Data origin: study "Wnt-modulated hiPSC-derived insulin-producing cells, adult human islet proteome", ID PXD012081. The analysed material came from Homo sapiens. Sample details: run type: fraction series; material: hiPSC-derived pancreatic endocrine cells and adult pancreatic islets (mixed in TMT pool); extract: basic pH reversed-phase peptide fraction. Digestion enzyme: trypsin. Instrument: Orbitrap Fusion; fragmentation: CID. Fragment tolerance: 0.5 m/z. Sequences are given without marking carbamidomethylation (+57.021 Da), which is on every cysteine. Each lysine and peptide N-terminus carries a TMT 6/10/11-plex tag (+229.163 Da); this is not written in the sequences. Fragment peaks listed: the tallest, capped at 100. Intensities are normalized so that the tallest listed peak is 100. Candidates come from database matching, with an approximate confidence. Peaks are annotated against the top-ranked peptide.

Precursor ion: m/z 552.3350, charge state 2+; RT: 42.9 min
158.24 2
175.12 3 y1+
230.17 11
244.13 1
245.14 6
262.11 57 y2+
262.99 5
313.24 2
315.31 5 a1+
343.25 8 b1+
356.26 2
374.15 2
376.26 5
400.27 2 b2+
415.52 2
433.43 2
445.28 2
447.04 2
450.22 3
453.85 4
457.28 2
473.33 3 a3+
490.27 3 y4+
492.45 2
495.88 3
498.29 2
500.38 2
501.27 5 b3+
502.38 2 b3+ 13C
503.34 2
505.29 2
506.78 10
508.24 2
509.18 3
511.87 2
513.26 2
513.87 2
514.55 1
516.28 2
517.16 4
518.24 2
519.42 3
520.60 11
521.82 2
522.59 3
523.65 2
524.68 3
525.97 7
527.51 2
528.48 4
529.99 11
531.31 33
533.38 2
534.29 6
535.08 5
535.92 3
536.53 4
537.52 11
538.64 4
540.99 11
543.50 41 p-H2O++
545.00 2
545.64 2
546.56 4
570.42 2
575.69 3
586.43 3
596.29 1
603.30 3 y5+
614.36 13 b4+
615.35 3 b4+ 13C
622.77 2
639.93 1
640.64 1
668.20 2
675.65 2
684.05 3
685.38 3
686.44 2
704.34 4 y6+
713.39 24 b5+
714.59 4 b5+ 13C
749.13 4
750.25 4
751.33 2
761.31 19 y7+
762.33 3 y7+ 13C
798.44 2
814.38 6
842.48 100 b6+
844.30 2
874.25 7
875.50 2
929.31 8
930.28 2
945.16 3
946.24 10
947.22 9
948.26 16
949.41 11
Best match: LGTLVESR
Confidence: near certain, 99%
Theoretical neutral mass: 1102.6549 Da | Cleavages seen: 7 of 7 | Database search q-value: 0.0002 | From protein: Laminin subunit alpha-1 (LAMA1, P25391) | Position in protein: 2609-2616 | Organism: Homo sapiens | Precursor neutral mass: 1102.655 Da | Residues the ladder does not order: none